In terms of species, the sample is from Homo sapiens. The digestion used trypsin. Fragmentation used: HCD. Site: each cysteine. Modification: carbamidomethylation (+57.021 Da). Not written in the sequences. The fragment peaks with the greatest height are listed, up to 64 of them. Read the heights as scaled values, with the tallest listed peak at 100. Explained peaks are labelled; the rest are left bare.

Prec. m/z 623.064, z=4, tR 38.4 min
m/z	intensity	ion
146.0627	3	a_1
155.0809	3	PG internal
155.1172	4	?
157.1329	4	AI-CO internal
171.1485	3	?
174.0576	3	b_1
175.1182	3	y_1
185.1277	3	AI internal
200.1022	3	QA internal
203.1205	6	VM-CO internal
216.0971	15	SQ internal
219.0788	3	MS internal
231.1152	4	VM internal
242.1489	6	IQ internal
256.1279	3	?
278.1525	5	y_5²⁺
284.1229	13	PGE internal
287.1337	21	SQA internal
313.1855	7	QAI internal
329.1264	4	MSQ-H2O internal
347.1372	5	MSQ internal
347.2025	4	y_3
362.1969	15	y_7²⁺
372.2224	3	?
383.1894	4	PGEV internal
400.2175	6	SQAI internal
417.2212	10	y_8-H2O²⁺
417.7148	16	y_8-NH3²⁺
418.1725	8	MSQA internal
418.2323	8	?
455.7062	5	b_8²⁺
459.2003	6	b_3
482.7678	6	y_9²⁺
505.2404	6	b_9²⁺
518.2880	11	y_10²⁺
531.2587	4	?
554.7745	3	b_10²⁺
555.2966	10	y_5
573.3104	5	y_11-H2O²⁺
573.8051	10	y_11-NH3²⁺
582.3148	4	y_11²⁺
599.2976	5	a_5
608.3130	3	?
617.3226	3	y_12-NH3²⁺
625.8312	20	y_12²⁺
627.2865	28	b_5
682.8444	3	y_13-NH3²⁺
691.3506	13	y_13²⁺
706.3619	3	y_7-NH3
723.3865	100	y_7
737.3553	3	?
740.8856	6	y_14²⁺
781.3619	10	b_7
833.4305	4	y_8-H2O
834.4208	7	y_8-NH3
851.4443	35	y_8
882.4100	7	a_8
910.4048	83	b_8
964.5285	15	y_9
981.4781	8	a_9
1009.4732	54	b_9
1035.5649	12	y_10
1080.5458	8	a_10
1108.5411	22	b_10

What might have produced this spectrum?
* [+42.0106]-MERPAPGEVVMSQAIQPAHATAR | 99%